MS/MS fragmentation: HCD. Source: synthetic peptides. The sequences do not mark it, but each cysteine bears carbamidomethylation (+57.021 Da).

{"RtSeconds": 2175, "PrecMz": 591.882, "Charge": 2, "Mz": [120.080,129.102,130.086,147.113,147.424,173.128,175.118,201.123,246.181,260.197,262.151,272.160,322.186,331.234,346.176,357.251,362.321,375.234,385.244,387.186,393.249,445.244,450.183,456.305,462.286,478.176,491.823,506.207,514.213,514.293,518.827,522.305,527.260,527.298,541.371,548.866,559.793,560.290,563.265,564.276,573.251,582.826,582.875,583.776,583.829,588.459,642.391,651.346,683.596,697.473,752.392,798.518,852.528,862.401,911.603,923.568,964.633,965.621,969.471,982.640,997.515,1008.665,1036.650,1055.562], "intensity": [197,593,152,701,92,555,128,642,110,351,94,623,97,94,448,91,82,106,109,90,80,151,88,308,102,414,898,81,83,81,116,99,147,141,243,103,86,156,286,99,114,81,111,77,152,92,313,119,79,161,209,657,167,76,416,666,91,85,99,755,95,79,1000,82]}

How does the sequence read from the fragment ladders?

The precursor ion at m/z 591.882 carries charge 2+, so its neutral mass is 1181.749 Da.

Take water plus a proton (19.018) as the start and read the y series from the C-terminus:
y1 147.113: +128.095 = K
y2 260.197: +113.084 = L/I
y3 331.234: +71.037 = A
y5 541.371: +210.137 = possibly L/I + P (order not shown)
y6 697.473: +156.102 = R
y7 798.518: +101.045 = T
y8 911.603: +113.085 = L/I
y9 982.640: +71.037 = A
Delta (MH+ - last y): 200.12 = possibly L/I + S, or T + V (order not shown)

b series read N-terminus first; origin at a proton (1.007):
b2 201.123: +200.116 = possibly L/I + S, or T + V (order not shown)
b3 272.160: +71.037 = A
b4 385.244: +113.084 = L/I
b6 642.391: +257.147 = possibly E + K, or R + T (order not shown)
b8 852.528: +210.137 = possibly L/I + P (order not shown)
b9 923.568: +71.040 = A
b10 1036.650: +113.082 = L/I
Subtracting water and the last b ion from MH+: 128.10 = K

Sequence with mass gaps: [200.116 Da]ALTR[210.137 Da]ALK. Read L as L or I.

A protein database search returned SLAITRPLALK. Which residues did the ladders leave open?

SL weighs 200.116, for the gap of 200.116.
PL weighs 210.137, for the gap of 210.137.
The whole peptide comes to 1181.750 Da, against 1181.749 measured.

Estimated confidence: 99%
Peak labels:
129.102: y(1)-H2O
130.086: y(1)-NH3
147.113: y(1)
173.128: a(2)
201.123: b(2)
260.197: y(2)
272.160: b(3)
331.234: y(3)
357.251: a(4)
385.244: b(4)
456.305: y(8)^2+
462.286: b(9)^2+
491.823: y(9)^2+
518.827: b(10)^2+
541.371: y(5)
582.875: p-H2O^2+
642.391: b(6)
697.473: y(6)
798.518: y(7)
852.528: b(8)
911.603: y(8)
923.568: b(9)
964.633: y(9)-H2O
965.621: y(9)-NH3
982.640: y(9)
1036.650: b(10)